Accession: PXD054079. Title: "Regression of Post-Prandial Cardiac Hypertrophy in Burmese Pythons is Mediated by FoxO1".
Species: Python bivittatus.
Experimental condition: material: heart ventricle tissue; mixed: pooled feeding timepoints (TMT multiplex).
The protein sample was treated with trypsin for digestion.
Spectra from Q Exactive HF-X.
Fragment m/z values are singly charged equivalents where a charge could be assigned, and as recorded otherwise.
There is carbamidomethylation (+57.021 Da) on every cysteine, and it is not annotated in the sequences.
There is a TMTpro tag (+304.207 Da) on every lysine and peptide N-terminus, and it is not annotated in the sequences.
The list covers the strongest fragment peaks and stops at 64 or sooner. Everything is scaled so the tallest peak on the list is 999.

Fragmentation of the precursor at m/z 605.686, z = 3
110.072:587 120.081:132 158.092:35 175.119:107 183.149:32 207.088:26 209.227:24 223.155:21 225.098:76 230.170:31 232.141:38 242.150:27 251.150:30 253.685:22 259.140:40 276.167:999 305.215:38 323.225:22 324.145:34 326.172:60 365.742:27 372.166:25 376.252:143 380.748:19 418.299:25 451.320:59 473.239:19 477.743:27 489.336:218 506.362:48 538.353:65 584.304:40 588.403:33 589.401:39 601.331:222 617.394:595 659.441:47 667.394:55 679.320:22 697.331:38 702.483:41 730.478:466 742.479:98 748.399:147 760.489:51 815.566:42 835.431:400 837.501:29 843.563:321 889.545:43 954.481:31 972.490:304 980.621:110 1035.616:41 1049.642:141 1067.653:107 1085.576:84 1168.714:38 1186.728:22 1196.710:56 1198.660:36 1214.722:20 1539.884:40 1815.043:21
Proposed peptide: ALQLLHSFPIDTR
Estimated confidence: 0.99
Elemental formula: C77[13C]7H136N20[15N]2O22
Calculated monoisotopic mass: 1814.0375 Da
Matched intensity: 86%
Neutral mass: 1814.036 Da
Matched peaks: immonium H = 110.072; immonium F = 120.081; y(1)-NH3+ = 158.092; y(1)+ = 175.119; int(HS-H2O) = 207.088; int(LH-CO) = 223.155; int(HS) = 225.098; int(LQ) = 242.150; int(LH) = 251.150; y(2)-NH3+ = 259.140; y(2)+ = 276.167; cleaved tag = 305.215; int(PID) = 326.172; int(HSF) = 372.166; b(1)+ = 376.252; int(FPID) = 473.239; y(8)-H2O++ = 477.743; b(2)+ = 489.336; y(5)-NH3+ = 584.304; a(3)+ = 589.401; y(5)+ = 601.331; b(3)+ = 617.394; a(4)+ = 702.483; b(4)+ = 730.478; y(6)+ = 748.399; a(5)+ = 815.566; y(7)+ = 835.431; b(5)+ = 843.563; y(8)-H2O+ = 954.481; y(8)+ = 972.490; b(6)+ = 980.621; b(7)-H2O+ = 1049.642; b(7)+ = 1067.653; y(9)+ = 1085.576; a(8)+ = 1186.728; b(8)-H2O+ = 1196.710; y(10)+ = 1198.660; b(8)+ = 1214.722; b(11)+ = 1539.884; precursor+ = 1815.043